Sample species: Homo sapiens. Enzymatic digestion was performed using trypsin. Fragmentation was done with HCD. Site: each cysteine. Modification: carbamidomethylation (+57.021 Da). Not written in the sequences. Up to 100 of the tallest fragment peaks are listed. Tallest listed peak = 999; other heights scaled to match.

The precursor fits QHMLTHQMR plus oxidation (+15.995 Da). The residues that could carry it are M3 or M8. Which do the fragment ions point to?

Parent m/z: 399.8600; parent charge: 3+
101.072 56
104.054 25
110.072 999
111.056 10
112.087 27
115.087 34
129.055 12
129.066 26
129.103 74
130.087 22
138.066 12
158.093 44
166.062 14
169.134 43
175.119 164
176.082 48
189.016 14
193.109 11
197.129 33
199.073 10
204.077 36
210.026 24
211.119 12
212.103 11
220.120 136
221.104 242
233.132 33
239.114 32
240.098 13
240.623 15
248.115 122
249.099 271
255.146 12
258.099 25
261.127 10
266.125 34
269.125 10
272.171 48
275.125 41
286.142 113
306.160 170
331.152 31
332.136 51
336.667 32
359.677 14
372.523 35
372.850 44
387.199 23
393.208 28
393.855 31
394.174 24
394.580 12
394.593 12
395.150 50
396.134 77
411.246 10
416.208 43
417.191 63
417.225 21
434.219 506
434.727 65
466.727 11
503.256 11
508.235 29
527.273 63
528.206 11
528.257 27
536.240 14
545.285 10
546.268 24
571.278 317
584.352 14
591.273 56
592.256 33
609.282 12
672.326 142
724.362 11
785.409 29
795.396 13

The modification lies on M3, hence QHM[Oxidation]LTHQMR. The signal assigned to y2 at 306.160, y3 at 434.219 and y4 at 571.278 is compatible with M3 and not with M8.

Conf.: 0.99
Labelled peaks: 175.119 -> y1 | 306.160 -> y2 | 434.219 -> y3 | 571.278 -> y4 | 286.142 -> y4++ | 672.326 -> y5 | 336.667 -> y5++ | 785.409 -> y6 | 393.208 -> y6++ | 466.727 -> y7++ | 266.125 -> b2 | 158.093 -> y1-NH3 | 416.208 -> y3-H2O | 417.191 -> y3-NH3 | 434.727 -> y7-CH4SO++ | 248.115 -> b2-H2O | 249.099 -> b2-NH3 | 395.150 -> b3-H2O | 396.134 -> b3-NH3 | 508.235 -> b4-H2O | 609.282 -> b5-H2O | 101.072 -> a1 | 393.855 -> precursor-H2O+++ | 211.119 -> internal-TH-CO | 221.104 -> internal-TH-H2O | 233.132 -> internal-M[Oxidation]L-CO | 239.114 -> internal-TH | 261.127 -> internal-M[Oxidation]L | 104.054 -> immonium M | 110.072 -> immonium H | 112.087 -> immonium R-NH3